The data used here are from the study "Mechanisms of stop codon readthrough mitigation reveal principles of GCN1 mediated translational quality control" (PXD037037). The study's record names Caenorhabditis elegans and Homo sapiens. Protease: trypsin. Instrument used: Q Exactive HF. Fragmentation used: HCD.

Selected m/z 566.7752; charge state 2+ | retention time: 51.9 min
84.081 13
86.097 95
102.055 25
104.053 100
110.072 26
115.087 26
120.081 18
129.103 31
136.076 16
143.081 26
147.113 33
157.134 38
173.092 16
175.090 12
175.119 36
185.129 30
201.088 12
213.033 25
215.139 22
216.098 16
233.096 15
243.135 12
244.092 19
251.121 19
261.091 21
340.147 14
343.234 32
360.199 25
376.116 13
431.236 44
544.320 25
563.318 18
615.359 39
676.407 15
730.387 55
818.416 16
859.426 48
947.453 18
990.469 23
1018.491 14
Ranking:
  AAMEDALAGQR - 99%
Chemical formula: C45H77N15O17S | Mass error: +1.4 ppm | Explained intensity: 62% | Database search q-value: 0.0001 | Organism: Caenorhabditis elegans | Observed mass: 1131.536 Da
Annotated peaks: 175.119 = y1, 360.199 = y3, 431.236 = y4, 544.320 = y5, 615.359 = y6, 730.387 = y7, 859.426 = y8, 990.469 = y9, 143.081 = b2, 115.087 = a2, 157.134 = internal-AL-CO, 185.129 = internal-AL, 233.096 = internal-ME-CO, 261.091 = internal-ME, 376.116 = internal-MED, 86.097 = immonium L/I, 102.055 = immonium E, 104.053 = immonium M